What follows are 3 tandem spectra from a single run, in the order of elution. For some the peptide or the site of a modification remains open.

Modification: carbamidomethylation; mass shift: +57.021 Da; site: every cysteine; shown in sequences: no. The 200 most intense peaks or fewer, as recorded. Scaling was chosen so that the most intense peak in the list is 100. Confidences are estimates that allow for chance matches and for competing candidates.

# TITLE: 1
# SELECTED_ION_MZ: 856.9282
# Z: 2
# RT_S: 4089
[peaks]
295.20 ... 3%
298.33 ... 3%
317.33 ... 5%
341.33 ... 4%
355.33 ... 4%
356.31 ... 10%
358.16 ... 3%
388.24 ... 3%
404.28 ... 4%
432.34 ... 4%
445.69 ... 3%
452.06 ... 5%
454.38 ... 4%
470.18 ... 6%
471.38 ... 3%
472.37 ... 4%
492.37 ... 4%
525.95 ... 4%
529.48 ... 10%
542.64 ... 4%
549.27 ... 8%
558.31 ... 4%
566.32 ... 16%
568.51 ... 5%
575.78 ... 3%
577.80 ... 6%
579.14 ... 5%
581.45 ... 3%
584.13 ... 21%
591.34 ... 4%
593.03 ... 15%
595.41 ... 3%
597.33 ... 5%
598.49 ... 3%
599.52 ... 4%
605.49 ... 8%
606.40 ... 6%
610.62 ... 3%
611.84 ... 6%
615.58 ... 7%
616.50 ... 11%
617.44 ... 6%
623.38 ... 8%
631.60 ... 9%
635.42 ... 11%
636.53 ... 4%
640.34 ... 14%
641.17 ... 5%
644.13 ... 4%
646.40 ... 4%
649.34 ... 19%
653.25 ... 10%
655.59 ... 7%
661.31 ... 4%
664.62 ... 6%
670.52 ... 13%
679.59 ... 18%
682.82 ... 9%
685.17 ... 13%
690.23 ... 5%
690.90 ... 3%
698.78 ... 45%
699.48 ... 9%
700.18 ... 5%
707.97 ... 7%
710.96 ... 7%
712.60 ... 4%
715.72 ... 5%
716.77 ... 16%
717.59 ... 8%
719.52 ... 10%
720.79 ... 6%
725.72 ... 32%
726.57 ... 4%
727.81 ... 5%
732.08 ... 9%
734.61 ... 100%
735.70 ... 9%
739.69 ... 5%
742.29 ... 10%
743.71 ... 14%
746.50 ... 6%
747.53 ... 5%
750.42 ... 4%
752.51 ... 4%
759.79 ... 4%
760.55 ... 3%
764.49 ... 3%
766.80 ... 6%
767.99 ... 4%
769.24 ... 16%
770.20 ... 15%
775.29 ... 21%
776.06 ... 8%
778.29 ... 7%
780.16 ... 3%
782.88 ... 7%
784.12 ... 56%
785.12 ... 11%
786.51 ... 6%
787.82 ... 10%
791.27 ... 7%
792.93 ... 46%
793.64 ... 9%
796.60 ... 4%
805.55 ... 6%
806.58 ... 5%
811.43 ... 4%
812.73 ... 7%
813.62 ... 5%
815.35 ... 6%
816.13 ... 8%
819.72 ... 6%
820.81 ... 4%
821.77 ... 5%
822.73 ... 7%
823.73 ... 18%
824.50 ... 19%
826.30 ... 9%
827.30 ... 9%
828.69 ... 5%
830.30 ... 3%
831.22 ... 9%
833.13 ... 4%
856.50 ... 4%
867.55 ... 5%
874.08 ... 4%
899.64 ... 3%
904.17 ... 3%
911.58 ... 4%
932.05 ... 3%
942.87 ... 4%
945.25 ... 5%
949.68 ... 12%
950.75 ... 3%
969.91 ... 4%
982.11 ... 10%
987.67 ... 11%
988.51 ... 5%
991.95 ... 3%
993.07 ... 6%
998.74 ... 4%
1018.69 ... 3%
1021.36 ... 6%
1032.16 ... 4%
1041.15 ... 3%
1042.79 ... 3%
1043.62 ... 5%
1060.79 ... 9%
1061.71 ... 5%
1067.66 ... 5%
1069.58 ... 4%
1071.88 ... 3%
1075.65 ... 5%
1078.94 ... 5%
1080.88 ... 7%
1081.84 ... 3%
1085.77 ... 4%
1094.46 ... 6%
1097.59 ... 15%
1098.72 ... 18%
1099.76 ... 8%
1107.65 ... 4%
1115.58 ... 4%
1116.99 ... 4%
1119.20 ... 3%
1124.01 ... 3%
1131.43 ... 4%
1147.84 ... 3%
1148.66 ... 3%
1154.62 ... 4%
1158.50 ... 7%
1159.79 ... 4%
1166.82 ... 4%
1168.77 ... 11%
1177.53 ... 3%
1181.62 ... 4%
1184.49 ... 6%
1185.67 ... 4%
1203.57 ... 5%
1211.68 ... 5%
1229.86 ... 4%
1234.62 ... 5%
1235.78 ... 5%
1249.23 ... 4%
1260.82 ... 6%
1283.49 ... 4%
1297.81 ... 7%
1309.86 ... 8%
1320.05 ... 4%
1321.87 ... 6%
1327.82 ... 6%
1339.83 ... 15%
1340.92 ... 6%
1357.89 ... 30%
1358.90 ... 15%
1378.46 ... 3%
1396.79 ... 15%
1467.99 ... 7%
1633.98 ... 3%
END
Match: NLQPGSEYAVSLVAVK + a calcium ion in place of two protons (+37.947 Da) (site open)
Confidence in the match: 90%
Alternatives: none
Peak assignments: 734.61 (y14-H2O++); 1357.89 (y13+); 679.59 (y13++); 1098.72 (y10-H2O+); 1358.90 (y13+ 13C); 1396.79 (b13+); 1097.59 (b10+); 1339.83 (y13-H2O+); 743.71 (y14++); 949.68 (y9+); 616.50 (y6+); 529.48 (y5+); 356.31 (b3+); 1099.76 (y10-H2O+ 13C); 1297.81 (b12+); 1340.92 (y13-H2O+ 13C); 1260.82 (y12+); 597.33 (b6+); 715.72 (y7+); 317.33 (y3+); 492.37 (b5-H2O+); 950.75 (y9+ 13C); 764.49 (b7+)

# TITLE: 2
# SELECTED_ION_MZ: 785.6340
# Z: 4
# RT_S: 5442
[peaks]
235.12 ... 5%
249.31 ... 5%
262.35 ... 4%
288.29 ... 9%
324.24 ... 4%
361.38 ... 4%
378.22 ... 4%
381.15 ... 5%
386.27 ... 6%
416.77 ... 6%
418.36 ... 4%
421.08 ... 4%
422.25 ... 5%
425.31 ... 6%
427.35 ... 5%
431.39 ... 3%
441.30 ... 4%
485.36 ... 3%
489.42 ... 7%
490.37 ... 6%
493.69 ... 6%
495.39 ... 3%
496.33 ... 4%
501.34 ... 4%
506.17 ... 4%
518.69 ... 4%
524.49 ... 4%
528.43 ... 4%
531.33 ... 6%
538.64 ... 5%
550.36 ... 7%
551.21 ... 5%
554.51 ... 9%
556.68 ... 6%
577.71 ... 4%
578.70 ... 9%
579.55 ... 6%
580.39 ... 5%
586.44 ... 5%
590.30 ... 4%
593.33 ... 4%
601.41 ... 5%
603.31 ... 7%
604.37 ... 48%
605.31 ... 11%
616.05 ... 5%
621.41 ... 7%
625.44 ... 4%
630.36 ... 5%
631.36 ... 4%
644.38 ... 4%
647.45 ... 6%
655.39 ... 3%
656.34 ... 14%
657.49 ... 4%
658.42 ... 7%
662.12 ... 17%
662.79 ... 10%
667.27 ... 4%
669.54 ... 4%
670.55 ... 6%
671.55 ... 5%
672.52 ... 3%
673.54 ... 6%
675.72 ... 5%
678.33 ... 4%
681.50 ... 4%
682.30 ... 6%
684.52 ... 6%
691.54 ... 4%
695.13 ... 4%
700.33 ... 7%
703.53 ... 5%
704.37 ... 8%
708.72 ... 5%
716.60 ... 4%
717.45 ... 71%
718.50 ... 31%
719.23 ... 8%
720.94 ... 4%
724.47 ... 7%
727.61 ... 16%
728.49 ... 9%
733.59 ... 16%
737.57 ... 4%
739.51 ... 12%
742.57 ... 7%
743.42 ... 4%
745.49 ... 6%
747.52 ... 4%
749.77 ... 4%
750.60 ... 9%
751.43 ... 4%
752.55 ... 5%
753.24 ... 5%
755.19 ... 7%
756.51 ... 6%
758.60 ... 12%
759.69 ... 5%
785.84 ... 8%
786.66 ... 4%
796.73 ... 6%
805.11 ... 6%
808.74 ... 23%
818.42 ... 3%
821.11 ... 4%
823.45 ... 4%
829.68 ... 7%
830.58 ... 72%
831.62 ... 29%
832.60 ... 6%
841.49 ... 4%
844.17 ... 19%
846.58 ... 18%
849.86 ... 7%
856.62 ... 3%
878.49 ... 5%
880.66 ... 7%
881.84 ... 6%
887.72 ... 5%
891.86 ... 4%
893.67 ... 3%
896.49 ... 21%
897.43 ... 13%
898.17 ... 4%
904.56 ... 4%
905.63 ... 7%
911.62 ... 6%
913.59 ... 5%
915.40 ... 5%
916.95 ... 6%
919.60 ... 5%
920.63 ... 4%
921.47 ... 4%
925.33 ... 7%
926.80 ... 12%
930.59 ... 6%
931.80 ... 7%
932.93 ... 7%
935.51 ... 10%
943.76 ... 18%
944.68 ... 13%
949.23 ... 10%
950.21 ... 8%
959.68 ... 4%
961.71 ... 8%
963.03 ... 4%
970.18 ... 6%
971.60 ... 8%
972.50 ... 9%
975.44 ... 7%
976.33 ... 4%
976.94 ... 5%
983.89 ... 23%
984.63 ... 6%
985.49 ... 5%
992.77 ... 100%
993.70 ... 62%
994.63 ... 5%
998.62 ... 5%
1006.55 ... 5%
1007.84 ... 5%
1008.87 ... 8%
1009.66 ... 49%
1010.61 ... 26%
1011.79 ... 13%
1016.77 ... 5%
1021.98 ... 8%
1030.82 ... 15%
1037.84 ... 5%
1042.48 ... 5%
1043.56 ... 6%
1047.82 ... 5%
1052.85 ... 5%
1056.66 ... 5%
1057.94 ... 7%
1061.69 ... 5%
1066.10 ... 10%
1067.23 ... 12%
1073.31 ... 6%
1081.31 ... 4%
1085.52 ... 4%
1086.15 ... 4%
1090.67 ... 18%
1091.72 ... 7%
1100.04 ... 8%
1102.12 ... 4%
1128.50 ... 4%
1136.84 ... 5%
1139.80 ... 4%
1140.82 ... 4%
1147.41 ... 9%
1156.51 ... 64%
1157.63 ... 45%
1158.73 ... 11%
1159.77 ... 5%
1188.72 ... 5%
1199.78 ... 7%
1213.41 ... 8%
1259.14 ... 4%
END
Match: NVDKEFYLFPTVFDENESLLLDDNIK and a sodium ion in place of a proton (+21.982 Da), position not fixed by the fragments
Confidence in the match: 90%
Alternatives: none
Peak assignments: 992.77 (y17++); 830.58 (y7+); 717.45 (y6+); 1009.66 (b8+); 604.37 (y5+); 718.50 (y6+ 13C); 831.62 (y7+ 13C); 1010.61 (b8+ 13C); 896.49 (b7+); 844.17 (y14++); 943.76 (y8+); 733.59 (b6+); 727.61 (b12++); 1030.82 (y9+); 944.68 (y8+ 13C); 897.43 (b7+ 13C); 605.31 (y5+ 13C); 1066.10 (y18++); 489.42 (y4+)

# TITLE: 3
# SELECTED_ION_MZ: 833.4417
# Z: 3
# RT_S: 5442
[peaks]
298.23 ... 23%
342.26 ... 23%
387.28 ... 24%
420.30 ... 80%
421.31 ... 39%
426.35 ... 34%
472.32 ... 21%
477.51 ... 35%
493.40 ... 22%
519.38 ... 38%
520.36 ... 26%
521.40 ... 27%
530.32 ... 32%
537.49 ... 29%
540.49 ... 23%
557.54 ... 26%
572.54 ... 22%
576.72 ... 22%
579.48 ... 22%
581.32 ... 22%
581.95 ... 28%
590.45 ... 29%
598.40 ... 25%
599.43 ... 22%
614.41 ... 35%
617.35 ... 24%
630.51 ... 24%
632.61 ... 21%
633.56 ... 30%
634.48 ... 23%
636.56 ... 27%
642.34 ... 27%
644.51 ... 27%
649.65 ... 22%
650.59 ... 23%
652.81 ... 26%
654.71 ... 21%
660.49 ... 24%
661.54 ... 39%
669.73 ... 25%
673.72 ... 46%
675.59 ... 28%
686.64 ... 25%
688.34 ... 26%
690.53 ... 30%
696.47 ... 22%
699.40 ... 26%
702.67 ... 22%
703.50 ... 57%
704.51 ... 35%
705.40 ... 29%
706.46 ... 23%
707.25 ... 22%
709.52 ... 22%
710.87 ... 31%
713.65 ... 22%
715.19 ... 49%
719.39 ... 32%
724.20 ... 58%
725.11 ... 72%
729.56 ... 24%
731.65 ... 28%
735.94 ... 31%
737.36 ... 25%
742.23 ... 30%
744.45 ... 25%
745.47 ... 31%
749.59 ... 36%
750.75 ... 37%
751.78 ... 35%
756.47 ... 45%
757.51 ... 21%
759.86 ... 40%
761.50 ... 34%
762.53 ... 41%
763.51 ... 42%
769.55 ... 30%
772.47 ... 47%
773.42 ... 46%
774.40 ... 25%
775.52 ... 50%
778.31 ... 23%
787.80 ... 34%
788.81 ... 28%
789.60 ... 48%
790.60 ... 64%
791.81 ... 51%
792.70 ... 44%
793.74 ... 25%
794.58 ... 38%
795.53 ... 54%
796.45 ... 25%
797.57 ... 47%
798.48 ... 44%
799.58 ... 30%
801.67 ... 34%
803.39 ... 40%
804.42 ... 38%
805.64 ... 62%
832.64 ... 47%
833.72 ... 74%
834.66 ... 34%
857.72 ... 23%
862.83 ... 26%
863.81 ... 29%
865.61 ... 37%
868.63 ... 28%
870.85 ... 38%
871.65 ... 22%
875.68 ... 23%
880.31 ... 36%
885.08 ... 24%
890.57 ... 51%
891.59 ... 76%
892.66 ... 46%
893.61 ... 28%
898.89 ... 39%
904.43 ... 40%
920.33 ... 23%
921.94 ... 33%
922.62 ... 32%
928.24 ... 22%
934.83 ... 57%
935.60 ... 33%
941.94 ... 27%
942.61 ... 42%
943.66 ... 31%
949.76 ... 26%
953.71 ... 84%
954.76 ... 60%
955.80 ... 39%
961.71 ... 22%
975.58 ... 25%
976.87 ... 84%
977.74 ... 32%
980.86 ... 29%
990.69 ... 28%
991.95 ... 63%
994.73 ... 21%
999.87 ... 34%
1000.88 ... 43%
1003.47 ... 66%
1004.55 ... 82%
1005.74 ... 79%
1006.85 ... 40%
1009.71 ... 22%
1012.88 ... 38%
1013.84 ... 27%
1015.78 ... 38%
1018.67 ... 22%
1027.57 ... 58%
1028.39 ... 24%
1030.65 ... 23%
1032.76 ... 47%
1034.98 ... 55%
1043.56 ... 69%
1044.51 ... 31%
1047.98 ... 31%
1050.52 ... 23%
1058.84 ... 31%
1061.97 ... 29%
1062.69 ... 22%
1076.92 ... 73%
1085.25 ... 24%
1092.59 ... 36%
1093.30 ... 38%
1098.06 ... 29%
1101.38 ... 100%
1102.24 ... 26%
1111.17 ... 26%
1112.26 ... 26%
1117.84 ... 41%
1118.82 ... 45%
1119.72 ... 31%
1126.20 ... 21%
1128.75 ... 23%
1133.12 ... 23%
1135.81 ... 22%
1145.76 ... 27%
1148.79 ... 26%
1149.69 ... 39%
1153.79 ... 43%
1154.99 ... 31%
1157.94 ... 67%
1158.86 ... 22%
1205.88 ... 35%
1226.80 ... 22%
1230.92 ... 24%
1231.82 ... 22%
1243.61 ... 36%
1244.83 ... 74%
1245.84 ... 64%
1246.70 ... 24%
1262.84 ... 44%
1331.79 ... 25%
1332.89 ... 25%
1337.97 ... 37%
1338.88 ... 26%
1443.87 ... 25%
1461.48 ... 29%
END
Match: no reliable match

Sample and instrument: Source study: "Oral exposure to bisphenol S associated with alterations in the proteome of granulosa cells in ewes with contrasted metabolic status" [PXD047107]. The biological material was derived from Ovis aries. Sample conditions: strain: Ile-de-France; material: granulosa cells from preovulatory follicles; fraction: gel band 1. Digestion of the proteins employed trypsin. The peptides were measured on LTQ Orbitrap Velos. Fragment masses are of low resolution, good to about 0.5 m/z.